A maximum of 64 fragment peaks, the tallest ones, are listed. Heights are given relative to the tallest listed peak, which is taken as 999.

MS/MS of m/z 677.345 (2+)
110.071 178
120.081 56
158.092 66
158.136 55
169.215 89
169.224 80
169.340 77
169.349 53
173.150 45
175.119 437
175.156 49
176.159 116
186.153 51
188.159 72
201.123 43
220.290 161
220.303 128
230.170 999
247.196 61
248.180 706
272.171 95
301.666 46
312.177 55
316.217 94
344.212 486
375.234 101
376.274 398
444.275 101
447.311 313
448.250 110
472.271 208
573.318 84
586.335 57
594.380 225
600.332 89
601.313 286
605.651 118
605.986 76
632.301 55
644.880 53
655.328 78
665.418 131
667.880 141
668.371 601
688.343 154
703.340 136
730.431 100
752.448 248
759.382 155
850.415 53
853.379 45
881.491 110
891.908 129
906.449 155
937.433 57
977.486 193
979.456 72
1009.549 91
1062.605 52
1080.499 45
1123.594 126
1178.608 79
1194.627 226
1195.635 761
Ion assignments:
mz,ion
175.12,y1 +R
375.23,y3 +TV
344.21,b1 +[+229.1629]-N
632.30,b4 +C[+57.0215]GA
703.34,b5 +A
850.42,b6 +F
979.46,b7 +E
1080.50,b8 +T
158.09,y1-NH3
316.22,a1
120.08,F immonium
230.17,whole tag
Match: [+229.1629]-NC[+57.0215]GAAFETVR (secure, 99%)
Matched intensity: 25%
Bonds covered: 7 of 9
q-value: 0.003
Neutral mass: 1352.675 Da

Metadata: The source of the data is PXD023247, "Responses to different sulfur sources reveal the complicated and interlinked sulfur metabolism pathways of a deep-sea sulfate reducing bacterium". Material from Oceanidesulfovibrio marinus was analysed. Experimental condition: run type: fraction series; strain: CS1; material: cells. The protease here was trypsin. The spectra come from Q Exactive Plus, and fragmentation was by HCD.